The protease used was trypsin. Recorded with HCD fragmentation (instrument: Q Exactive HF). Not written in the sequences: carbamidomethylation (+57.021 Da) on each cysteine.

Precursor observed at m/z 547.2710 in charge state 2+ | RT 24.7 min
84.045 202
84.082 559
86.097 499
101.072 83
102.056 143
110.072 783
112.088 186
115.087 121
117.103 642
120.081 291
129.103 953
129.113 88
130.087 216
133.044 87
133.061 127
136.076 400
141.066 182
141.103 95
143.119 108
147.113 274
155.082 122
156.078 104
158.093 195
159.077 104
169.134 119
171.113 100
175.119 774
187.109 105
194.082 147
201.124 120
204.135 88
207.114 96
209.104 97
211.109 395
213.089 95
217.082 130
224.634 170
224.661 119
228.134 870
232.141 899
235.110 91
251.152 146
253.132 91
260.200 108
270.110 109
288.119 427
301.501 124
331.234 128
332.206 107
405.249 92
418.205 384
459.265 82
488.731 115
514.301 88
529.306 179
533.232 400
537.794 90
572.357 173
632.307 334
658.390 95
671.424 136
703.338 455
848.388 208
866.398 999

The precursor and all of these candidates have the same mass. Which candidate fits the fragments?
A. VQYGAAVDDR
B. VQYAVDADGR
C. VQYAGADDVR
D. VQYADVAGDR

VQYAVDADGR, labeled B. For the b and y ions, the match counts are 4 for A, 8 for B, 5 for C and 6 for D.

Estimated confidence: firm
What each peak is:
| m/z | ion |
|---|---|
| 866.398 | y(8) |
| 232.141 | y(2) |
| 228.134 | b(2) |
| 175.119 | y(1) |
| 703.338 | y(7) |
| 533.232 | y(5) |
| 136.076 | imm Y |
| 211.109 | b(2)-NH3 |
| 418.205 | y(4) |
| 632.307 | y(6) |
| 848.388 | y(8)-H2O |
| 84.045 | imm Q-NH3 |
| 158.093 | y(1)-NH3 |
| 112.088 | imm R-NH3 |
| 488.731 | y(9)-H2O 2+ |
| 143.119 | int(AV-CO) |
| 171.113 | int(AV) |
| 207.114 | int(YA-CO) |
| 235.110 | int(YA) |
| 129.113 | imm R |
| 101.072 | imm Q |